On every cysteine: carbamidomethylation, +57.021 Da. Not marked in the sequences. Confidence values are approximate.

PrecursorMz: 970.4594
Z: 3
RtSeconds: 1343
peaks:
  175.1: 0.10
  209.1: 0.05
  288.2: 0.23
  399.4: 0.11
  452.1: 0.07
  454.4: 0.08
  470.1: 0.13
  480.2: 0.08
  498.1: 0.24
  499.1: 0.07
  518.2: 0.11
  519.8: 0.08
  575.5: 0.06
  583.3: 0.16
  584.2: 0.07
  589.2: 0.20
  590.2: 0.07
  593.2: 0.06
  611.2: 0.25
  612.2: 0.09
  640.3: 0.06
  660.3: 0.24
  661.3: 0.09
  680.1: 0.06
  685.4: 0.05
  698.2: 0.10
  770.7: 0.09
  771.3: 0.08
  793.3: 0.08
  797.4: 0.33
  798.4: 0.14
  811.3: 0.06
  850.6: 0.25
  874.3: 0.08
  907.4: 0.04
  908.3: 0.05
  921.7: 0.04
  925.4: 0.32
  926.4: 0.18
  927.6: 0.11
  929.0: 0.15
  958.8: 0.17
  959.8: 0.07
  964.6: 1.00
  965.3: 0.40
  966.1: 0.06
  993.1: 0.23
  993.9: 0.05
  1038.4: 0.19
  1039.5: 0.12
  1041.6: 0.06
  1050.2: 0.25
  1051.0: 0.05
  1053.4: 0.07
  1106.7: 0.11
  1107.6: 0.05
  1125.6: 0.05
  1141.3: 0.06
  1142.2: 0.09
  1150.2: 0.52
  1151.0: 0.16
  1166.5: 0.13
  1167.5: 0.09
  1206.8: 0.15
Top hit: ECAHLSLNGASNDCTLQLQHAATELR (0.99)
Modified residues: only the fixed ones
Calculated mass: 2908.3556 Da
Matched intensity: 71%
From protein: Integrator complex subunit 14 (IntS14, Q9VPY0)
Location: 526-551
Taxon: Drosophila melanogaster
Precursor neutral mass: 2908.356 Da
Order not shown by the fragments: E1-C2, N8-A10, S11-D13, C14-T15, L18-Q19
Ion assignments: y21^2+ at 1150.2, b9-NH3 at 965.3, y7 at 797.4, y8 or b8 at 925.4, y19^2+ at 1050.2, b5 at 611.2, y23^3+ at 850.6, b4 at 498.1, y6 at 660.3, y18^2+ or b18^2+ at 993.1, y2 at 288.2, y5 at 589.2, y9 at 1038.4, a5 at 583.3, y22^2+ at 1206.8, y16^2+ at 929.0, y7 isotope at 798.4, y10 at 1166.5, a4 at 470.1, y9 isotope at 1039.5, y20^2+ at 1106.7, y4 at 518.2, y7^2+ at 399.4, y1 at 175.1, b6 at 698.2, y10 isotope at 1167.5, y6 isotope at 661.3, b5 isotope at 612.2, y13^2+ at 770.7, y24^3+ at 874.3, b4-H2O at 480.2, b7-H2O at 793.3, y9^2+ at 519.8, b10 at 1053.4, y5 isotope at 590.2, b4 isotope at 499.1, b9-NH3 isotope at 966.1, b7 at 811.3, b5-H2O at 593.2, y11^2+ at 640.3, b13^2+ at 685.4, b20^2+ at 1125.6, y3^2+ at 209.1

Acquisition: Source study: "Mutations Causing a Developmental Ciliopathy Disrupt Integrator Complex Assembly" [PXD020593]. Species listed for the study: Drosophila melanogaster and Homo sapiens. Sample details: strain: S2. Enzyme used for proteolysis: trypsin. Which instrument? Orbitrap Fusion. MS2 resolution: low (0.5 m/z tolerance).